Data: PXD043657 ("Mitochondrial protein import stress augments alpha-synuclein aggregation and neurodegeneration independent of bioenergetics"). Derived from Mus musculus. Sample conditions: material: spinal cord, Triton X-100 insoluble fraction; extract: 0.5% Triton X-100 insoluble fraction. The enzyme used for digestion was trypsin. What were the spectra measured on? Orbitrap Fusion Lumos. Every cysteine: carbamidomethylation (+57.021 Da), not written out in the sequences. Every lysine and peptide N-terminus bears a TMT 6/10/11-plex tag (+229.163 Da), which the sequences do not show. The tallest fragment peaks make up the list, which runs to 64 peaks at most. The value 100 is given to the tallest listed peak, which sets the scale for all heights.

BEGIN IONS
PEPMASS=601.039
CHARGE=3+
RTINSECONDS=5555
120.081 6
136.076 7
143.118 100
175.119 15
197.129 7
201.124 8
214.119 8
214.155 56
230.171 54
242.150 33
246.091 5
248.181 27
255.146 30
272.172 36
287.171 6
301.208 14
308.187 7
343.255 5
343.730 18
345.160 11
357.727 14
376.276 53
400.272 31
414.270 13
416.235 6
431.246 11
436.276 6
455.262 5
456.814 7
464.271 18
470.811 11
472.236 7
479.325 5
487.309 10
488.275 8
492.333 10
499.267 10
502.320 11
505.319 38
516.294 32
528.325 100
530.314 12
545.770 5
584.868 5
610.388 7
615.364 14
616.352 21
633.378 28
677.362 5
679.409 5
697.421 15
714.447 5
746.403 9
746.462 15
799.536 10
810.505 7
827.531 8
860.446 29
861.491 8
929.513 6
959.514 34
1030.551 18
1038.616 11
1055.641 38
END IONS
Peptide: RIQSLLDIQEK - 0.99
Chemical formula: C74[13C]8H143N19[15N]2O23
Share of listed intensity explained: 43%
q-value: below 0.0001
From protein: Ubiquitin carboxyl-terminal hydrolase 7 (Usp7, Q6A4J8)
Position in protein: 1024-1034
Species: Mus musculus
Annotated peaks: 528.325 = b7^2 | 230.171 = tag ion | 376.276 = y1 | 1055.641 = b7 | 505.319 = y2 | 633.378 = y3 | 616.352 = y3-NH3 | 697.421 = b4-NH3 | 746.462 = y4 | 357.727 = b4^2 | 615.364 = y3-H2O | 414.270 = b5^2 | 1038.616 = b7-NH3 | 431.246 = y5^2 | 470.811 = b6^2 | 799.536 = a5 | 487.309 = y2-H2O | 861.491 = y5 | 827.531 = b5 | 810.505 = b5-NH3 | 610.388 = b3-NH3 | 308.187 = y3-H2O^2 | 714.447 = b4 | 584.868 = b8^2